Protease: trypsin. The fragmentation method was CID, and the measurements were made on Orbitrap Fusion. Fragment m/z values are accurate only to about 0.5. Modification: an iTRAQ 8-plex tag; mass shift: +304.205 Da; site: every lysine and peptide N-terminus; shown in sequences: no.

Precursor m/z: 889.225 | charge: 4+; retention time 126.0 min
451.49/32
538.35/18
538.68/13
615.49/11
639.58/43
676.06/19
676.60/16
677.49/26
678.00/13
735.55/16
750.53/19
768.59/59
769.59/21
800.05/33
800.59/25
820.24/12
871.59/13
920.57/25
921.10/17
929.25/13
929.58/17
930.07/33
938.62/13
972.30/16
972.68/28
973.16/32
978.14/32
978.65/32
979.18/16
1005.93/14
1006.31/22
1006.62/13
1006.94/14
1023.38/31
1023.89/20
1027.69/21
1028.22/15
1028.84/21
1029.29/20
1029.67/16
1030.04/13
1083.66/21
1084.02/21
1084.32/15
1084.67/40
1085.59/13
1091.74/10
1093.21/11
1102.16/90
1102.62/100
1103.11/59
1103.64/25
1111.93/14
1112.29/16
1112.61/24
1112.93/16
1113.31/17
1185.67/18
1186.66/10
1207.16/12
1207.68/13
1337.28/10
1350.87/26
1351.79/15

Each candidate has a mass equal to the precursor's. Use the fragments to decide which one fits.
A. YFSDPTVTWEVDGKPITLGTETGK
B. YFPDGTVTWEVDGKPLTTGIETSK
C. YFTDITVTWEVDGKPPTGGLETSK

Answer B: YFPDGTVTWEVDGKPLTTGIETSK. Matching the b and y ions to the spectrum gives 3 for A, 18 for B and 8 for C.

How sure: almost certain
Assignments: y1 (451.49); y2 (538.35); b2 (615.49); y3 (639.58); y10^2 (676.06); y4-H2O (750.53); y4 (768.59); y4 isotope (769.59); y12^2 or y6-H2O (920.57); y6 (938.62); y13^2 (978.14); y14^2 (1027.69); b7 (1084.67); b7 isotope (1085.59); b14^2 (1102.62); b16^2 (1207.68); b19^2 (1337.28); y10 (1350.87); y10 isotope (1351.79)